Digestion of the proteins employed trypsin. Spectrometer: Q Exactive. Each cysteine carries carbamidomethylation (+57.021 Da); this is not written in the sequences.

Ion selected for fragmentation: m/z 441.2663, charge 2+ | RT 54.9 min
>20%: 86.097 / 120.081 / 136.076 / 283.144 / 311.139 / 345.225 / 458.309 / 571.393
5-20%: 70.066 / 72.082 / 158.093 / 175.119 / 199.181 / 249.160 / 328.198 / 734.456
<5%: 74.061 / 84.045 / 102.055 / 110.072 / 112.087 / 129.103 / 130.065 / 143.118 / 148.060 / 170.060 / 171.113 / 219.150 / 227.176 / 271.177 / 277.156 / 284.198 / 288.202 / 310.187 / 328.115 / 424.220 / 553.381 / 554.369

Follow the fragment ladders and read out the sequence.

The precursor m/z of 441.2663 at charge 2+ translates to a neutral mass of 880.518 Da.

Take water plus a proton (19.018) as the start and read the y series from the C-terminus:
y1 175.119: +156.101 = R
y2 288.202: +113.083 = L/I
y3 345.225: +57.023 = G
y4 458.309: +113.084 = L/I
y5 571.393: +113.084 = L/I
y6 734.456: +163.063 = Y
The gap from the last y ion to the whole peptide (MH+) is 147.07, which corresponds to F

b ladder, read from the N-terminal end, beginning with a proton (1.007):
b2 311.139: +310.132 = maybe F + Y; order not shown
b3 424.220: +113.081 = L/I

FYLLGLR is the matched peptide, and its calculated mass is 880.517 Da. The steps do not tell L from I, so the letters chosen there are not shown by the ladders.

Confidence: high
Fragment matches:
* 86.097 = immonium L/I
* 112.087 = immonium R-NH3
* 120.081 = immonium F
* 136.076 = immonium Y
* 143.118 = internal-LG-CO
* 158.093 = y1-NH3
* 171.113 = internal-LG
* 175.119 = y1
* 199.181 = internal-LL-CO
* 227.176 = internal-LL
* 249.160 = internal-YL-CO
* 271.177 = y2-NH3
* 277.156 = internal-YL
* 283.144 = a2
* 284.198 = internal-LLG
* 288.202 = y2
* 311.139 = b2
* 328.198 = y3-NH3
* 345.225 = y3
* 424.220 = b3
* 458.309 = y4
* 554.369 = y5-NH3
* 571.393 = y5
* 734.456 = y6